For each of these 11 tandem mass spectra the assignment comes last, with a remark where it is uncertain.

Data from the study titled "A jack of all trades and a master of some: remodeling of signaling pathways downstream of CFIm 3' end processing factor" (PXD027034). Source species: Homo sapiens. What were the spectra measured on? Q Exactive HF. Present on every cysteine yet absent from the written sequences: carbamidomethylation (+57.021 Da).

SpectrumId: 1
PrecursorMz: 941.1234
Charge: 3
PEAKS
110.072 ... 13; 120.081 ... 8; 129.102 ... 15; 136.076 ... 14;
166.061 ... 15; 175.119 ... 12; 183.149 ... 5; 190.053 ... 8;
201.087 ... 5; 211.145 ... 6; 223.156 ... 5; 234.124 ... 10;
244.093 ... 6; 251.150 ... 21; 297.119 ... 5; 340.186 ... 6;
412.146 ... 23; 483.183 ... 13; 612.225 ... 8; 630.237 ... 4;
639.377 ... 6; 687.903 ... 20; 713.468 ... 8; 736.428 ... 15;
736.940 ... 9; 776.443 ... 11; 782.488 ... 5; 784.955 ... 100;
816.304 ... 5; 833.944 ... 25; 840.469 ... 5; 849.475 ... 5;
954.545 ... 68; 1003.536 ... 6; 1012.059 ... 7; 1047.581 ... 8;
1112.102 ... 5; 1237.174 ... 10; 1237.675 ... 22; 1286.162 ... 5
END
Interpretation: unidentified

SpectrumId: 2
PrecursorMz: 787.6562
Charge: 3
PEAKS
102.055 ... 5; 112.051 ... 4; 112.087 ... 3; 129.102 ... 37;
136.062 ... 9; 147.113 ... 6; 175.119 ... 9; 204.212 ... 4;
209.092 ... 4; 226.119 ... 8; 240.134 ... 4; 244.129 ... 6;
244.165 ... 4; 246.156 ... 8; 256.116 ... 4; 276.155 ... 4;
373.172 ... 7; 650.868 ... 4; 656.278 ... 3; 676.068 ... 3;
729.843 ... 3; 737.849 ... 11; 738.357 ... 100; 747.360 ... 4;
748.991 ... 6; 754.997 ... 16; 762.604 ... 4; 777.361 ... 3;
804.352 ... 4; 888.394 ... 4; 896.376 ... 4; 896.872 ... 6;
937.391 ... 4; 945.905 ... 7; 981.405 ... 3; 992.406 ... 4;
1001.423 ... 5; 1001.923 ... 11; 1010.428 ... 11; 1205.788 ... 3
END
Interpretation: not identified

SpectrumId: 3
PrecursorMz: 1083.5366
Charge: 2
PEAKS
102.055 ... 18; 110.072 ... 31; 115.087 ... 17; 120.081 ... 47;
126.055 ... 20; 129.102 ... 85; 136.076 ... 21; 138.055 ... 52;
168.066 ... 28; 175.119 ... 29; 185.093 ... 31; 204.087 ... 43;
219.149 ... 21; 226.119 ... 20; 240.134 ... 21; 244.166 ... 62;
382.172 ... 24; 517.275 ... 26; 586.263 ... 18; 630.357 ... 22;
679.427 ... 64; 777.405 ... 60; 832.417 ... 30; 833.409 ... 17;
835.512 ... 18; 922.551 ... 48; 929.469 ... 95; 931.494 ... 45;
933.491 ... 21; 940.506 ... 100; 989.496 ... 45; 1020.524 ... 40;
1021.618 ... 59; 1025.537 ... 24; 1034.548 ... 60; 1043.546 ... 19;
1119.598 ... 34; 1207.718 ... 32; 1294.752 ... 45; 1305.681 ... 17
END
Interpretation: not identified

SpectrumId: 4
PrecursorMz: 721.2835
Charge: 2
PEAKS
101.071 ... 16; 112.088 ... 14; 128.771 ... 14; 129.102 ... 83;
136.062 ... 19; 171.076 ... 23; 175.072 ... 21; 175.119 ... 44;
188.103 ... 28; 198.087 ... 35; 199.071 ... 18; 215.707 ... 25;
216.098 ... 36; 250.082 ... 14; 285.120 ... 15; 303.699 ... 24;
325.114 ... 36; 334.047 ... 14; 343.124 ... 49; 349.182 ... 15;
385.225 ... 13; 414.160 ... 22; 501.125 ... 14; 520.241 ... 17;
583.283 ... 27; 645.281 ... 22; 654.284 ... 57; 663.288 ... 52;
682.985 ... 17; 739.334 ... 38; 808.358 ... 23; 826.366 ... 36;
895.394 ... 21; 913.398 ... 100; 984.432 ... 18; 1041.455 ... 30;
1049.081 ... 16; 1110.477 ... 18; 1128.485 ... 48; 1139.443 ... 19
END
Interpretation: QSSGASSS(+79.97)SFSSSR (0.50); alternatively QSSGASSSS(+79.97)FSSSR (0.45)
The fragments leave the site open.
From protein: ATP-dependent RNA helicase DDX3X (DDX3X, O00571) | Residues: 604-617
Fragment assignments (top candidate):
913.398  y9-H3PO4
343.124  b4-NH3
1128.485  y12-H3PO4
175.119  y1
739.334  y7-H3PO4
216.098  b2
826.366  y8-H3PO4
198.087  b2-H2O
1041.455  y11-H3PO4
188.103  a2
583.283  y5
414.160  b5-NH3
175.072  internal SS
1139.443  y11
984.432  y10-H3PO4
199.071  b2-NH3
101.071  a1
349.182  y3
285.120  b3-H2O
112.088  imm R-NH3

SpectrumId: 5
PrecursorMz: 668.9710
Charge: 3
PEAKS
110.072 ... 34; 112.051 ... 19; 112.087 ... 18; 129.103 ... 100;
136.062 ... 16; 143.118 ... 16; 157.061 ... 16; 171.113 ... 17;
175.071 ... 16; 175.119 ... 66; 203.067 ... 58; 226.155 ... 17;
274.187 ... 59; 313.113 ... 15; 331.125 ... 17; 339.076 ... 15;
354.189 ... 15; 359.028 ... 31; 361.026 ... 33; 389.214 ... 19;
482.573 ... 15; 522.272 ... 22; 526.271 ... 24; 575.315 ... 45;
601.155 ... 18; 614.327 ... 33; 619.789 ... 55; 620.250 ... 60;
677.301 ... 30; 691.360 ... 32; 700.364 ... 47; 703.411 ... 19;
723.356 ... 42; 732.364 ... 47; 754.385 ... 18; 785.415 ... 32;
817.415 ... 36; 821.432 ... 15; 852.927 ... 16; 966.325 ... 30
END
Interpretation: no confident match

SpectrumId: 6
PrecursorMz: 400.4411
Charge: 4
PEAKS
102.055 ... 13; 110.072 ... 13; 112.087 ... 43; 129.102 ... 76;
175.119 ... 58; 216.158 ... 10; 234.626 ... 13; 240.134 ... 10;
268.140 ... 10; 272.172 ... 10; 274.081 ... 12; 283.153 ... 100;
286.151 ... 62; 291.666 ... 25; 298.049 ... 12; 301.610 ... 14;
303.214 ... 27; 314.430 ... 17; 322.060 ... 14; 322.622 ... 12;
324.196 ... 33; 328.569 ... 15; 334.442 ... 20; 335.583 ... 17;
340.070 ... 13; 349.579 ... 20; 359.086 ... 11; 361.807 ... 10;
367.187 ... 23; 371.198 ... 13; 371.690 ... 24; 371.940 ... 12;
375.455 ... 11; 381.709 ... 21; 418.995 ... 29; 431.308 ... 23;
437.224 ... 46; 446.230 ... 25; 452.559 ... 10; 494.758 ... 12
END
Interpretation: KESVS(+79.97)PEDSEKKR (0.80); alternatively KES(+79.97)VSPEDSEKKR (0.20)
The fragments leave the site open.
From protein: Replication factor C subunit 1 (RFC1, P35251) | Residues: 364-376
Fragment assignments (top candidate):
175.119  y1
437.224  y7-H2O++
112.087  imm R-NH3
324.196  y5++
303.214  y2
446.230  y7++
431.308  y3
381.709  y6++
102.055  imm E
494.758  y8++
240.134  b2-H2O
216.158  y3++

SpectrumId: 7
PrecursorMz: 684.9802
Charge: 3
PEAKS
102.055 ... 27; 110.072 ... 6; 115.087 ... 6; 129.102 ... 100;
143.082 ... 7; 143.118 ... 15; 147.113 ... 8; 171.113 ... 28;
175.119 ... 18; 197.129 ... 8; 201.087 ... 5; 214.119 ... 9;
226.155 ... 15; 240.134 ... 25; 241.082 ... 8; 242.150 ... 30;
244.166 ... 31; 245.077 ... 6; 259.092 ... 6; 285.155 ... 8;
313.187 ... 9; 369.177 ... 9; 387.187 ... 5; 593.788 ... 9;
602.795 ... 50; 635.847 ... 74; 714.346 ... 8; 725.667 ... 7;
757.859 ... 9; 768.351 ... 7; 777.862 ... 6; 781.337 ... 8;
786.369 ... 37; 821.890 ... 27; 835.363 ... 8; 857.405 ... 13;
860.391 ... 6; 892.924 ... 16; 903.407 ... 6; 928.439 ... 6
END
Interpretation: unknown

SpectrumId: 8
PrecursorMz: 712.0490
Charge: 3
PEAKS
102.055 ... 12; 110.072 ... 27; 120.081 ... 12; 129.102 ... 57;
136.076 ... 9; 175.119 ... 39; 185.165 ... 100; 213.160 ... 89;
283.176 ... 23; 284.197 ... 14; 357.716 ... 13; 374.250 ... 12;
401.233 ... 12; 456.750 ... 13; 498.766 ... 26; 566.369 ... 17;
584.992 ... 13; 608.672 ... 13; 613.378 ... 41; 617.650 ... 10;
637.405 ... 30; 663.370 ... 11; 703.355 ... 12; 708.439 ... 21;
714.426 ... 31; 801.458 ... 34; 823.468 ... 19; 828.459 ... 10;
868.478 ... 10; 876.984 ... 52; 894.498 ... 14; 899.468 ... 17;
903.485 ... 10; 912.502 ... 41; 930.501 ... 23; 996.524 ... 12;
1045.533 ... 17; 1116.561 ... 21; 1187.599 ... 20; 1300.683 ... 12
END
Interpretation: IVAPGKGILAADESTGS(+79.97)IAKR (0.95)
Molecular formula: C89H157N26O32P | Monoisotopic mass: 2133.1195 Da | Matched intensity: 66% | Backbone bonds with an ion: 5 of 20 | From protein: Fructose-bisphosphate aldolase A (ALDOA, P04075) | Residues: 23-43
Fragment assignments:
185.165  a2
213.160  b2
876.984  y18-H3PO4++
912.502  y19-H3PO4++
613.378  y6-H3PO4
175.119  y1
801.458  y8-H3PO4
714.426  y7-H3PO4
930.501  y9-H3PO4
283.176  internal PGK
1116.561  y11-H3PO4
1187.599  y12-H3PO4
1045.533  y10-H3PO4
566.369  b6
284.197  b3
357.716  y7-H3PO4++
374.250  y3
1300.683  y13-H3PO4
102.055  imm E
401.233  y8-H3PO4++
617.650  y18+++
828.459  y17-H3PO4++

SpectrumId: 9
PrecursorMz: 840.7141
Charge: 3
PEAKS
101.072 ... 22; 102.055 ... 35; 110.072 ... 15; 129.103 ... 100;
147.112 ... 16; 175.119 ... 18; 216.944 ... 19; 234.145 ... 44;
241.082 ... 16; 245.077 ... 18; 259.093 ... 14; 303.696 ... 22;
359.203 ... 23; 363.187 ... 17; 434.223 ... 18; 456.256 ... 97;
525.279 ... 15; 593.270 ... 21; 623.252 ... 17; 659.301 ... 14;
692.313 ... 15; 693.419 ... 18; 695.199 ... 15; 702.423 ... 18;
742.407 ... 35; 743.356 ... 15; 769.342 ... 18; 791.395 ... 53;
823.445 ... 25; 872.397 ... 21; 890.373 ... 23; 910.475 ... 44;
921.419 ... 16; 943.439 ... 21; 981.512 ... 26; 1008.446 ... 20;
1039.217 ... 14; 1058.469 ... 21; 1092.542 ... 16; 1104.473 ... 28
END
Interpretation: unknown

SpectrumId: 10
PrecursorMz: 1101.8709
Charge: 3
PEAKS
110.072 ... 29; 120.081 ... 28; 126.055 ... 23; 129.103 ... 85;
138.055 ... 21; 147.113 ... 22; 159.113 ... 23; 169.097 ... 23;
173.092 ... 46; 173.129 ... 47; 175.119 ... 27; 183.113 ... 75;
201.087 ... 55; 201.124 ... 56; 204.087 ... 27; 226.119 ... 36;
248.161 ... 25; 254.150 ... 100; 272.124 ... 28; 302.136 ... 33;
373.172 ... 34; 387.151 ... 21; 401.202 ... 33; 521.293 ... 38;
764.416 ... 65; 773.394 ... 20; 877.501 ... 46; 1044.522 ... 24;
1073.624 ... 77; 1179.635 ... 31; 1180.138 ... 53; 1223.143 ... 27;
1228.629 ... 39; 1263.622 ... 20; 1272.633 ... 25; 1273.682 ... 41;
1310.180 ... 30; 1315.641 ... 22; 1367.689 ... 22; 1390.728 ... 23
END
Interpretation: VTAEADSSSPTGILATSESKS(+79.97)MPVLGSVSSVTK (0.75); alternatively VTAEADSSSPTGILATSES(+79.97)KSMPVLGSVSSVTK (0.10); alternatively VTAEADSSSPTGILATS(+79.97)ESKSMPVLGSVSSVTK (0.05); alternatively VTAEADSSSPTGILAT(+79.97)SESKSMPVLGSVSSVTK (0.05)
The fragments leave the site open.
From protein: Shootin-1 (SHTN1, A0MZ66) | Residues: 486-518
Fragment assignments (top candidate):
254.150  b3-H2O
129.103  y1-H2O
1073.624  y11
183.113  b2-H2O
764.416  y8
201.124  b2
201.087  internal AE
1180.138  y24-H3PO4++ isotope
173.129  a2
877.501  y9
173.092  internal TA
1273.682  y13-H3PO4
1228.629  y24++
521.293  y5
373.172  internal TAEA
302.136  internal TAE
401.202  b4
1179.635  y24-H3PO4++
1310.180  y27-H3PO4++
272.124  internal AEA
1223.143  y25-H3PO4++
248.161  y2
1044.522  y20++
147.113  y1
1315.641  y26++
1367.689  y28-H3PO4++
387.151  internal AEAD
1263.622  y25-NH3++

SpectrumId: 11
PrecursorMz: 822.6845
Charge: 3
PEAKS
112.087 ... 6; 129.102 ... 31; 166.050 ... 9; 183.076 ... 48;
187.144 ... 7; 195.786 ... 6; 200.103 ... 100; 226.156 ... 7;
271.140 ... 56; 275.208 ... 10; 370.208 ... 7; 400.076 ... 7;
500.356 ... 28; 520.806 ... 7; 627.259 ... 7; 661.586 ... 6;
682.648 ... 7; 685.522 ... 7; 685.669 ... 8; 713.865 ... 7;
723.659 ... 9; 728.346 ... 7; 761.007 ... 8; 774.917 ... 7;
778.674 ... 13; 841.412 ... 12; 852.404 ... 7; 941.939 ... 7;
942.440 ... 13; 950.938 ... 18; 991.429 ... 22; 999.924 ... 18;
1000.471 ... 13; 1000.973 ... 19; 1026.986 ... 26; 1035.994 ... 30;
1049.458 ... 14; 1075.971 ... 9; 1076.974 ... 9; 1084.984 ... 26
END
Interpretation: none found